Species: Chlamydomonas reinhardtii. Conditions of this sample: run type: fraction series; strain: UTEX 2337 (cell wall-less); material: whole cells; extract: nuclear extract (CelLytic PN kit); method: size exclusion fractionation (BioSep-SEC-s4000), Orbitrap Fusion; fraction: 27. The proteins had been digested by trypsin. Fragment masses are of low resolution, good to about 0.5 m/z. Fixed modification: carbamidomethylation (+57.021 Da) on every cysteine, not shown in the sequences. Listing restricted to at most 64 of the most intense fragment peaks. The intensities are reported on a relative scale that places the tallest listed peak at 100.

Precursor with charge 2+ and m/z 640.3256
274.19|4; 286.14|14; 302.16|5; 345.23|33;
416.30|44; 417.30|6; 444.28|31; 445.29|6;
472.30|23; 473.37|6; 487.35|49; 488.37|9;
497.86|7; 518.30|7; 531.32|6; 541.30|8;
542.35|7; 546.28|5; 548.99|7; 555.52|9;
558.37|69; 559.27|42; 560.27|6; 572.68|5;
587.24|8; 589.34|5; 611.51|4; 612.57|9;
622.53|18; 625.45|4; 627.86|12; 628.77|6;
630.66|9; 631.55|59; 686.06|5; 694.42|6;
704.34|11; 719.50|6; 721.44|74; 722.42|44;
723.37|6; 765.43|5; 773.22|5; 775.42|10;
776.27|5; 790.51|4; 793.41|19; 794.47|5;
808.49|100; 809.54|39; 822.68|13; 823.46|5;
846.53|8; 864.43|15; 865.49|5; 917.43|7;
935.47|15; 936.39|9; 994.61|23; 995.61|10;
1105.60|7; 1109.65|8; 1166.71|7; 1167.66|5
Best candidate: LGDWSYAAAGLR, 99%
Formula: C58H86N16O17 | Calculated monoisotopic mass: 1278.6357 Da | Mass error: +0.8 ppm | Protein: TRUD domain-containing protein (CHLRE_01g007651v5, A0A2K3E560) | Neutral mass: 1278.637 Da | Order taken from the database: G10-L11
Labelled peaks: b3 286.14; y3 345.23; y4 416.30; y4 iso1 417.30; a4 444.28; b4 472.30; b4 iso1 473.37; y5 487.35; y5 iso1 488.37; y9^2+ 497.86; a5 531.32; b5-H2O 541.30; y10^2+ 555.52; y6 558.37; precursor-H2O^2+ 631.55; a6 694.42; b6-H2O 704.34; y7 721.44; a7 765.43; b7-H2O 775.42; b7-H2O iso1 776.27; y8-H2O 790.51; b7 793.41; b7 iso1 794.47; y8 808.49; y8 iso1 809.54; b8-H2O 846.53; b8 864.43; b8 iso1 865.49; b9-H2O 917.43; b9 935.47; b9 iso1 936.39; y9 994.61; y9 iso1 995.61; b11 1105.60; y10 1109.65; y11 1166.71; y11 iso1 1167.66